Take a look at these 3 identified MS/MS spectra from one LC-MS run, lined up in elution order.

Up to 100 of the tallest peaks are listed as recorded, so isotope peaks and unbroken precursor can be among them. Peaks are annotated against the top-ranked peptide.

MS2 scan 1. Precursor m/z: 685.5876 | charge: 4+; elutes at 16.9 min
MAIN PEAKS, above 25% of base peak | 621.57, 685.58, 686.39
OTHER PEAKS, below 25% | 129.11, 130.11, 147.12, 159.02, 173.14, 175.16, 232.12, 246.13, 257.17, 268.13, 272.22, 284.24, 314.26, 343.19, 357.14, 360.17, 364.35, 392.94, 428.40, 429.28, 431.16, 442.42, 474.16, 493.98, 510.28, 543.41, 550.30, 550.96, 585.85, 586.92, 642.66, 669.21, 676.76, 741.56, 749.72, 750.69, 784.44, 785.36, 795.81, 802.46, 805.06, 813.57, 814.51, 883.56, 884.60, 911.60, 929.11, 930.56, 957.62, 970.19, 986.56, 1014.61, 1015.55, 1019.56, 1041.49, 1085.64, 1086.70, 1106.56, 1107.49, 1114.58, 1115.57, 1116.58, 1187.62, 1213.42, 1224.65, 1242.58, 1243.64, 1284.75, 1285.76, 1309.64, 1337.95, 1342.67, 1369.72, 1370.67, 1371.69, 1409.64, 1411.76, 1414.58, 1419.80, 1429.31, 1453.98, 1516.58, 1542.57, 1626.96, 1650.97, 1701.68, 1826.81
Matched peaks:
| m/z | ion |
|---|---|
| 175.16 | y(1) |
| 246.13 | y(2) |
| 550.30 | y(10)^2 |
| 621.57 | y(12)^2 |
| 1369.72 | y(13) |
| 813.57 | y(15)^2 |
| 929.11 | y(17)^2 |
| 784.44 | b(7) |
| 392.94 | b(7)^2 |
| 883.56 | b(8) |
| 442.42 | b(8)^2 |
| 986.56 | b(9) |
| 493.98 | b(9)^2 |
| 1114.58 | b(10) |
| 1242.58 | b(11) |
| 1370.67 | b(12) |
| 357.14 | y(3)-H2O |
| 749.72 | y(14)^2 or b(13)^2 |
| 1243.64 | b(11) 13C |
| 1371.69 | b(12) 13C |
Possible peptides:
1. ALRDQAEVCQQQQAAPVDEAGREAR (prob. 90%)
Error: +2.1 ppm; Cleavages seen: 10 of 24; From protein: Spectrin alpha chain, erythrocytic 1 (Spta1, P08032); Precursor neutral mass: 2738.321 Da

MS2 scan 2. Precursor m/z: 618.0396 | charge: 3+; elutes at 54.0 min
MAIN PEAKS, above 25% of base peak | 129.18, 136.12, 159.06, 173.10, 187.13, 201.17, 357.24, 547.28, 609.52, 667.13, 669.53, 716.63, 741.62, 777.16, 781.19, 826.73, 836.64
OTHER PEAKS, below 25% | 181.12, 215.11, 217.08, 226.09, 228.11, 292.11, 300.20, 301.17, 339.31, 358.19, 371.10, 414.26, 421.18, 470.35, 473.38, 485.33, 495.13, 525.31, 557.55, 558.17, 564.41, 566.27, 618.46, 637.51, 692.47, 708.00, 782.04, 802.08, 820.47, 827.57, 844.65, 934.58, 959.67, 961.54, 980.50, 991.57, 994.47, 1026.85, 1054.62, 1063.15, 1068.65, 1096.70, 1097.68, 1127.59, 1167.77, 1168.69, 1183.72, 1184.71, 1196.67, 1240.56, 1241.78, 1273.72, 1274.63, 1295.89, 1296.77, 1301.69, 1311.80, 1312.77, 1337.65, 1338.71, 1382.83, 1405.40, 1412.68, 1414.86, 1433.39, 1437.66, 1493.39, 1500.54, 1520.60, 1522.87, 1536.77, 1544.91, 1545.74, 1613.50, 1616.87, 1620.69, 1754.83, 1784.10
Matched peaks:
| m/z | ion |
|---|---|
| 357.24 | y(3) |
| 485.33 | y(4) |
| 959.67 | y(8) |
| 1096.70 | y(9) |
| 1183.72 | y(10) |
| 1311.80 | y(11) |
| 1382.83 | y(12) |
| 741.62 | y(13)^2 |
| 777.16 | y(14)^2 |
| 826.73 | y(15)^2 |
| 201.17 | b(2) |
| 300.20 | b(3) |
| 371.10 | b(4) |
| 470.35 | b(5) |
| 669.53 | b(7) |
| 129.18 | y(1)-H2O |
| 339.31 | y(3)-H2O |
| 844.65 | b(16)-H2O^2 |
| 173.10 | a(2) |
| 1184.71 | y(10) 13C |
Possible peptides:
1. SIVAVAQSHLTFIKPLK (prob. 99%)
Error: -0.7 ppm; Cleavages seen: 10 of 16; From protein: Abnormal spindle-like microcephaly-associated protein homolog (Aspm, Q8CJ27); Precursor neutral mass: 1851.097 Da

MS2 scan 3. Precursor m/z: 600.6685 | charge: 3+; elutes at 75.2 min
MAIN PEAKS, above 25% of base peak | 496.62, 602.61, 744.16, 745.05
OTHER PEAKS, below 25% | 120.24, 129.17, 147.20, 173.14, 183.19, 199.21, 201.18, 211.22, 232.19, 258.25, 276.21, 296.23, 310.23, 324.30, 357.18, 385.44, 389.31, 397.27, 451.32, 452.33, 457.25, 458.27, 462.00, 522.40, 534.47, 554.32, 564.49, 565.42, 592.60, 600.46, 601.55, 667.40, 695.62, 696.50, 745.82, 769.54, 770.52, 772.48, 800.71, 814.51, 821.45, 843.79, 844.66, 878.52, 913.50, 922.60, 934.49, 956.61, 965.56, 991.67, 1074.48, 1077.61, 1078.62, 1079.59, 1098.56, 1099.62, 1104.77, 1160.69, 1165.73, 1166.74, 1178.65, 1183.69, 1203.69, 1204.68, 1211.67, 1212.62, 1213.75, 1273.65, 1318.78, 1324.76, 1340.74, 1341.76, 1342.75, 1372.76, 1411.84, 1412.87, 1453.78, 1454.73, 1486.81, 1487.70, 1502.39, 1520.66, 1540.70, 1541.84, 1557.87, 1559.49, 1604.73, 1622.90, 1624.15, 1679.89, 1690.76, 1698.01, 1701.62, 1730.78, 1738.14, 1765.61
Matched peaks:
| m/z | ion |
|---|---|
| 147.20 | y(1) |
| 276.21 | y(2) |
| 389.31 | y(3) |
| 821.45 | y(7) |
| 934.49 | y(8) |
| 1203.69 | y(10) |
| 1318.78 | y(11) |
| 695.62 | y(12)^2 |
| 1486.81 | y(13) |
| 744.16 | y(13)^2 |
| 496.62 | y(13)^3 |
| 800.71 | y(14)^2 |
| 843.79 | y(15)^2 |
| 201.18 | b(2) |
| 1411.84 | b(13) |
| 129.17 | y(1)-H2O |
| 258.25 | y(2)-H2O |
| 183.19 | b(2)-H2O |
| 296.23 | b(3)-H2O |
| 173.14 | a(2) |
| 1204.68 | y(10) 13C |
| 1412.87 | b(13) 13C |
| 1487.70 | y(13) 13C |
Possible peptides:
1. LSLPADIRIPDGYLEK (prob. 99%)
Error: +0.4 ppm; Cleavages seen: 11 of 15; From protein: Cyclin-dependent kinase 17 (Cdk17, Q8K0D0); Precursor neutral mass: 1798.984 Da

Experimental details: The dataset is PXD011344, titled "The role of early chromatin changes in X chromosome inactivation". The material is from Mus musculus. Nuclear extracts, anti-FLAG M2 magnetic bead IP, on-bead trypsin/LysC digestion, C18 StageTip desalting; nano-LC on 50 cm C18 column, 100 min gradient, Orbitrap Fusion with HCD fragmentation and ion trap MS2; label-free quantification. Experimental condition: strain: TX1072 female embryonic stem cell line or derived clone; material: embryonic stem cell nuclear extract; extract: anti-FLAG immunoprecipitation, on-bead digest. Digestion was done with trypsin. Precursors were fragmented using HCD; instrument: Orbitrap Fusion. Expect fragment mass errors of up to 0.5 m/z.